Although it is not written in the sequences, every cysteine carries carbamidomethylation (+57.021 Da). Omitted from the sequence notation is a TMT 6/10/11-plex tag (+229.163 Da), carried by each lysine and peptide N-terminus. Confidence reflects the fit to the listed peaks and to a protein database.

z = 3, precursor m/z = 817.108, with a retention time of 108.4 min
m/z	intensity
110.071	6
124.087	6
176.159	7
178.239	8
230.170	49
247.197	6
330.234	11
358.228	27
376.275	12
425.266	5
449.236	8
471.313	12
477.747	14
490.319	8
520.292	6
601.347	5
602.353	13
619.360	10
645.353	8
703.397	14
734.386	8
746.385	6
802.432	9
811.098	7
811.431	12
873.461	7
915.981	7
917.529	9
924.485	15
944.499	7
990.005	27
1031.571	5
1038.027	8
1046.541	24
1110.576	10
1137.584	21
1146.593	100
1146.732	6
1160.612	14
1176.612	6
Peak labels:
  376.275 y1 +K
  490.319 y2 +N
  619.360 y3 +E
  734.386 y4 +D
  1176.612 y8
  645.353 y9^2+ +L
  924.485 y14^2+
  990.005 y15^2+ +M
  1046.541 y16^2+ +L
  358.228 b1 +Q
  471.313 b2 +L
  602.353 b3 +M
  703.397 b4 +T
  917.529 b6 +LT
  1031.571 b7 +N
  1160.612 b8 +E
  915.981 b14^2+
  601.347 y3-H2O
  873.461 y5-NH3
  944.499 y6-NH3
  1038.027 y16-NH3^2+
  330.234 a1
  811.098 precursor-H2O^3+
  811.431 precursor-NH3^3+
  230.170 whole tag
Rank 1: QLMTLTNELSQARDENK
Confidence: confident, 99%
Elemental formula: C97[13C]8H179N27[15N]2O35S; Calculated monoisotopic mass: 2448.3048 Da; Explained intensity: 60%; Cleavages seen: 12 of 16; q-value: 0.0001; Protein's organism: Felis catus; Order not shown by the fragments: L5-T6, S10-R13

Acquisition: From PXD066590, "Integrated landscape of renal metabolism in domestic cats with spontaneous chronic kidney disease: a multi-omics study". Sample source (organism): Felis catus. Conditions of this sample: material: kidney medulla. Protease used: trypsin. Data acquired on Orbitrap Fusion Lumos.